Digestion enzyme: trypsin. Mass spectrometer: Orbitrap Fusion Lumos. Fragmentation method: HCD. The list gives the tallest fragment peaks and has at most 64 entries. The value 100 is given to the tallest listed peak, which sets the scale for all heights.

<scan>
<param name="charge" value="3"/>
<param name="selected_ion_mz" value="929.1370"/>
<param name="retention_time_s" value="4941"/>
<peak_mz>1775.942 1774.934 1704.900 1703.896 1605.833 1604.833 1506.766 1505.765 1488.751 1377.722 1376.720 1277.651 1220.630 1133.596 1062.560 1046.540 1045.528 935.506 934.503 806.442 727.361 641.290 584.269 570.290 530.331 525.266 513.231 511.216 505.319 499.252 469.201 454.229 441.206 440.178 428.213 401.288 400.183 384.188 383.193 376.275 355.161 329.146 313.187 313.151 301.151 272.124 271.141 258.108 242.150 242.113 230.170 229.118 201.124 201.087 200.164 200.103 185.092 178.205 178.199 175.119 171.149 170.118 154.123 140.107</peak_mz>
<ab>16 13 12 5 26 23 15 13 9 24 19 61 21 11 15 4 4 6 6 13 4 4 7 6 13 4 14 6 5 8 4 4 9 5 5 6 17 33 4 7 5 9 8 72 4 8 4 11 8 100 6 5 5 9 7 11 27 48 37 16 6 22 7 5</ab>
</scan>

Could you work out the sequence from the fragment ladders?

The precursor at m/z 929.1370, charge 3+, has a neutral mass of 2784.389 Da.

Stepping through the y ions from the C-terminus, beginning from water plus a proton (19.018):
y1 175.119: +156.101 = R
y3 401.288: +226.169 = a gap consistent with L/I + L/I
y4 530.331: +129.043 = E
y6 806.442: +276.111 = a gap, perhaps E + F
y7 934.503: +128.061 = Q
y8 1062.560: +128.057 = Q
y9 1133.596: +71.036 = A
y10 1220.630: +87.034 = S
y11 1277.651: +57.021 = G
y12 1376.720: +99.069 = V
y13 1505.765: +129.045 = E
y14 1604.833: +99.068 = V
y15 1703.896: +99.063 = V
y16 1774.934: +71.038 = A
Gap between the last y ion and the whole peptide (MH+): 1010.46 = a gap of unknown composition

Reading from the N-terminal end, the b series starts at a proton (1.007):
b2 185.092: +184.085 = a gap, perhaps P + S
b3 242.113: +57.021 = G
b4 313.151: +71.038 = A
b5 384.188: +71.037 = A
b6 513.231: +129.043 = E
b7 584.269: +71.038 = A
b8 641.290: +57.021 = G

Between the cleavages of b 641.290 and y 1774.934, by the precursor mass: 370.18 = a gap of unknown composition

Together the steps give <184.085>GAAEAG<370.18>AVVEVGSAQQ<276.111>E<226.169>R, with each open stretch written as its mass.

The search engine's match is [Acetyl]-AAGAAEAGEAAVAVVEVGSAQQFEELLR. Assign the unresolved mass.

- [Acetyl]-AA: calculated 184.085, observed 184.085
- EAAV: calculated 370.185, observed 370.18
- FE: calculated 276.111, observed 276.111
- LL: calculated 226.168, observed 226.169
The whole peptide comes to 2784.393 Da, against 2784.389 measured.

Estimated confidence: almost certain
Fragment matches:
y1 175.119
b2 185.092
internal AQ 200.103
internal AE 201.087
internal VE-28 201.124
internal VE 229.118
b3 242.113
internal AAV 242.150
internal EAG 258.108
internal AGAA 271.141
internal AAE 272.124
b4 313.151
internal AAVA 313.187
internal GAAE 329.146
b5 384.188
y3 401.288
b6 513.231
y4 530.331
b7 584.269
b8 641.290
y6 806.442
y7 934.503
y7 13C 935.506
y8-17 1045.528
y8-17 13C 1046.540
y8 1062.560
y9 1133.596
y10 1220.630
y11 1277.651
y12 1376.720
y12 13C 1377.722
y13 1505.765
y13 13C 1506.766
y14 1604.833
y14 13C 1605.833
y15 1703.896
y16 1774.934
y16 13C 1775.942